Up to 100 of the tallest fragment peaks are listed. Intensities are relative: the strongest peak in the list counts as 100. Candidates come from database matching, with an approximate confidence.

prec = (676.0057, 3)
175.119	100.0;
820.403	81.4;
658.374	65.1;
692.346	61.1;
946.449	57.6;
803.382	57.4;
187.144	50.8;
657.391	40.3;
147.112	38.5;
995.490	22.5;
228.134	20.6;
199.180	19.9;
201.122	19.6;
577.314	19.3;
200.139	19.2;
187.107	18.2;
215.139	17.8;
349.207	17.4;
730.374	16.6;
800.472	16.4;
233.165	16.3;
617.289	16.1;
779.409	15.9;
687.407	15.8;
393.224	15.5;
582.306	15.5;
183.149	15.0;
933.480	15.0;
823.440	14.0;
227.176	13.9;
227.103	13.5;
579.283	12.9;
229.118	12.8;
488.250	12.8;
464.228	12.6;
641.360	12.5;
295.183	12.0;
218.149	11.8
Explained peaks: {"820.403": "y7", "692.346": "y6", "946.449": "b8", "803.382": "y7-NH3", "147.112": "y1", "577.314": "y5", "349.207": "y3", "730.374": "b6", "617.289": "b5", "933.480": "y8", "464.228": "y4"}
Best hit: YPEINITDFIQDLDTTK
Confidence: almost certain
Elemental formula: C91H140N20O32
Calculated mass: 2024.9943 Da
Precursor error: +0.5 ppm
Explained intensity: 39%
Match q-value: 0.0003
Protein: DNA ligase 1 (CDC9, P04819)
Location: 449-465
Protein's organism: Saccharomyces cerevisiae
Measured neutral mass: 2024.995 Da
Stretches of unproven order: Y1-N5, T7-D8

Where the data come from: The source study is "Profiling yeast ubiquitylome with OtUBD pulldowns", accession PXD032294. The sample under study is from Saccharomyces cerevisiae. Conditions of this sample: material: whole cell lysate, affinity pulldown eluate; medium: YPD; time: mid-exponential phase. Protease used: trypsin. Which instrument? Q Exactive.